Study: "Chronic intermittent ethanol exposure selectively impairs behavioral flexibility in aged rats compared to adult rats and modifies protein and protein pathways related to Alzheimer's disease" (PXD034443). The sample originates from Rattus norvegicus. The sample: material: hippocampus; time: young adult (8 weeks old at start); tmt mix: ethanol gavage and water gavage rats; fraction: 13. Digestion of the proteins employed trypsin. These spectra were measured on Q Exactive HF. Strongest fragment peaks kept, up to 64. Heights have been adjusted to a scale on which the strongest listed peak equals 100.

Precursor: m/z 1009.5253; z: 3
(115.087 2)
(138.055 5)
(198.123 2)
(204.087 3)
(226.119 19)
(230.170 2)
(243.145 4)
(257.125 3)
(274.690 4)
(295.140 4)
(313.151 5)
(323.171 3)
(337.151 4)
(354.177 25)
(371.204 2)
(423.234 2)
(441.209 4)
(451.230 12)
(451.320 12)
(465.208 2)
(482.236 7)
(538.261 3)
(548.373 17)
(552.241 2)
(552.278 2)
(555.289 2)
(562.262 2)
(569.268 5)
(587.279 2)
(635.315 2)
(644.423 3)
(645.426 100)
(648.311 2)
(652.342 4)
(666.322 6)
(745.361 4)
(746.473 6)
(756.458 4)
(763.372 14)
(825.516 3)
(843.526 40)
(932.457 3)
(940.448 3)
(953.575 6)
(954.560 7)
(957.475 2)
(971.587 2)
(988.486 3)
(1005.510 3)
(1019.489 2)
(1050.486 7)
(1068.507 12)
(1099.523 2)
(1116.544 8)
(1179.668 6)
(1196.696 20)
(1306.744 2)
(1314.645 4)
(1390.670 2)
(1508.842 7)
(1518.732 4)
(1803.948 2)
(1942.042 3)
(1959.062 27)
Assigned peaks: 451.320 [y1 +K(tmtpro)], 548.373 [y2 +P], 274.690 [y2(2+)], 645.426 [y3 +P], 746.473 [y4 +T], 843.526 [y5 +P], 971.587 [y6 +Q], 1196.696 [y8 +PQ], 1508.842 [y11 +PSQ], 1959.062 [y15], 587.279 [b7], 940.448 [b10 +PQQ], 1068.507 [b11 +Q], 1390.670 [b14 +PPQ], 1518.732 [b15 +Q], 825.516 [y5-18], 953.575 [y6-18], 954.560 [y6-17], 1179.668 [y8-17], 1306.744 [y9-18], 1942.042 [y15-17], 354.177 [b5-18], 482.236 [b6-18], 569.268 [b7-18], 666.322 [b8-18], 198.123 [int. PQ-28], 226.119 [int. PQ], 257.125 [int. QQ], 295.140 [int. QSP-18], 313.151 [int. QSP], 323.171 [int. QPP], 441.209 [int. QSPQ], 451.230 [int. QQPP], 538.261 [int. PQQPS], 552.278 [int. PQQPT], 635.315 [int. PPQQPS]
Peptide call: GSGVAQSPQQQPPQQPSQPQQPTPPK(tmtpro)
Confidence: highly likely
Modifications: a TMTpro tag on K26 | Chemical formula: C124[13C]7H209N37[15N]2O43 | Precursor mass error: -0.0 ppm | Explained intensity: 80% | Source protein: Phosphofurin acidic cluster sorting protein 1 (Pacs1, O88588) | Measured neutral mass: 3025.554 Da